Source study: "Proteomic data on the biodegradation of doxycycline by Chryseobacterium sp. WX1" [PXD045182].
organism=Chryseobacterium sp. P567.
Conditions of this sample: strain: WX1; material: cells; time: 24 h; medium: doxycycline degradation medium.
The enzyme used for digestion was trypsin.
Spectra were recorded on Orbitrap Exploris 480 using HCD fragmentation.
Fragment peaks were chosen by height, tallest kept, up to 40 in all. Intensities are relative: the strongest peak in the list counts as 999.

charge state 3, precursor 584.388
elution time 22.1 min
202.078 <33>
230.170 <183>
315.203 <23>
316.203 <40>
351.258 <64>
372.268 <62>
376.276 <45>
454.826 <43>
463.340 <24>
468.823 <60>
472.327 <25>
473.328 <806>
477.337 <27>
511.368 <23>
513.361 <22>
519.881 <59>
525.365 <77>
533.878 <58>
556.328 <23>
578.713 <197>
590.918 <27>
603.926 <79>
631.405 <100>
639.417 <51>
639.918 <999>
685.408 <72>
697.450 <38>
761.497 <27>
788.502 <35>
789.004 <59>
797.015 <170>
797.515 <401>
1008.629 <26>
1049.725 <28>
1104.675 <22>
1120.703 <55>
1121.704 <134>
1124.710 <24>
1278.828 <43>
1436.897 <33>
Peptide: [TMT6plex]-K[TMT6plex]RPLLPDPK[TMT6plex] - 0.98
Modified residues: a TMT 6/10/11-plex tag on the N-terminus, a TMT 6/10/11-plex tag on K1 and a TMT 6/10/11-plex tag on K9 | Theoretical neutral mass: 1750.1438 Da | Cleavages seen: 5 of 8 | Order taken from the database: K1-R2, P3-L4, P6-D7
Peaks accounted for: b7²⁺ 639.918 | y2 473.328 | precursor-NH3³⁺ 578.713 | tag ion 230.170 | b7-NH3²⁺ 631.405 | b5-NH3²⁺ 525.365 | y4 685.408 | b2²⁺ 372.268 | b4-NH3²⁺ 468.823 | b5²⁺ 533.878 | y1 376.276 | b7 1278.828 | b5-NH3 1049.725 | b4²⁺ 477.337 | y7 1008.629